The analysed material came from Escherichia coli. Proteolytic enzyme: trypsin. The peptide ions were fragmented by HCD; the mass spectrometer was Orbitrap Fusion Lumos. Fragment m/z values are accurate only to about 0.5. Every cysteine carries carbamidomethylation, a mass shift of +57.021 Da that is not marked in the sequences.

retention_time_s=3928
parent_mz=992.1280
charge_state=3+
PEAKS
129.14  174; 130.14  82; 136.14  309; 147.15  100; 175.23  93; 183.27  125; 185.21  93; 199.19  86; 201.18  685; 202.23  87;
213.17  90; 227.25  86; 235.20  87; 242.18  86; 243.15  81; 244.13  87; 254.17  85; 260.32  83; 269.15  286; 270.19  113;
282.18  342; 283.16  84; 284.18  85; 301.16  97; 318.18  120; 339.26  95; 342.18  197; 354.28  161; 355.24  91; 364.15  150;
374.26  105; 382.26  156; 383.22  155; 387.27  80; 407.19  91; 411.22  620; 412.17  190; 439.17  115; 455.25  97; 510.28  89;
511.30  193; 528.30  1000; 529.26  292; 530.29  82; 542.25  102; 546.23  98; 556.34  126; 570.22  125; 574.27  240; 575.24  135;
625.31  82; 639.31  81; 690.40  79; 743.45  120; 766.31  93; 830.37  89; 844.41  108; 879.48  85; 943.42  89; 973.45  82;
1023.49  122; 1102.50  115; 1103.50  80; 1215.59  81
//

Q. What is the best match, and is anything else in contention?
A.
1. [-17.0265]-QVAEYADGIGPDYHM[+15.9949]LIEETSQPGNIK | high

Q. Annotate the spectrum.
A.
129.14: y1-H2O
136.14: imm Y
147.15: y1
242.18: y2-H2O
254.17: a3
260.32: y2
282.18: b3
374.26: y3
411.22: b4
412.17: b4+i
510.28: y5-H2O
511.30: y5-NH3
528.30: y5
529.26: y5+i
546.23: a5
556.34: b5-H2O
574.27: b5
743.45: y7
844.41: y8
973.45: y9
1023.49: y18(2+)
1102.50: y10
1103.50: y10+i
1215.59: y11